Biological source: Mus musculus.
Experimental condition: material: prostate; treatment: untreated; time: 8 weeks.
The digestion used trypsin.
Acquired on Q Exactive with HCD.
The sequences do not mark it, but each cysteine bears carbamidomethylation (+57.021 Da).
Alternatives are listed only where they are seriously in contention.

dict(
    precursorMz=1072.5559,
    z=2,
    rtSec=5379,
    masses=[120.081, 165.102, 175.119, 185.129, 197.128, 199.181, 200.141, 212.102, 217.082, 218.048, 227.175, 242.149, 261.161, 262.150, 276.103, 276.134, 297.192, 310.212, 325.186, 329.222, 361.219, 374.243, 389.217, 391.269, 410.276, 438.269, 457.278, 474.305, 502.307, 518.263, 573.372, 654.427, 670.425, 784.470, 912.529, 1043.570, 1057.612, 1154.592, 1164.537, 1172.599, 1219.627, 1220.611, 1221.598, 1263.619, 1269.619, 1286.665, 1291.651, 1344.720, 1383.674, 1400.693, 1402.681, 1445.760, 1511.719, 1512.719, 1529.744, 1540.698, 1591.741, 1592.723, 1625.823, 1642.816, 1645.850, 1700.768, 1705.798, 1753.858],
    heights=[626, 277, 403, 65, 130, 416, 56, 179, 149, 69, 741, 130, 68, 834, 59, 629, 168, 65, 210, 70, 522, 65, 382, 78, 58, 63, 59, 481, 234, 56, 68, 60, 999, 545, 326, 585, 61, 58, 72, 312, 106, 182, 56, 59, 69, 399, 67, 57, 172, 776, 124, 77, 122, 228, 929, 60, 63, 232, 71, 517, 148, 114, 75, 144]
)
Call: LLFQLENNEMQNPVLVSR (99%)
Formula: C94H154N26O29S
Calculated mass: 2143.1096 Da
Error: -5.7 ppm
Bond coverage: 16 of 17
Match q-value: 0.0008
Species: Mus musculus
Residues whose order the peaks leave open: none
Ions assigned: 175.119 is y1+ | 262.150 is y2+ | 361.219 is y3+ | 474.305 is y4+ | 573.372 is y5+ | 670.425 is y6+ | 784.470 is y7+ | 912.529 is y8+ | 1043.570 is y9+ | 1172.599 is y10+ | 1286.665 is y11+ | 1400.693 is y12+ | 1529.744 is y13+ | 1642.816 is y14+ | 227.175 is b2+ | 374.243 is b3+ | 502.307 is b4+ | 457.278 is y4-NH3+ | 1154.592 is y10-H2O+ | 1269.619 is y11-NH3+ | 1383.674 is y12-NH3+ | 1511.719 is y13-H2O+ | 1512.719 is y13-NH3+ | 1753.858 is y15-NH3+ | 199.181 is a2+ | 197.128 is PV internal | 212.102 is NP internal | 242.149 is QL internal | 261.161 is LF internal | 276.134 is FQ internal | 310.212 is PVL internal | 389.217 is LFQ internal | 518.263 is FQLE internal | 120.081 is imm(F)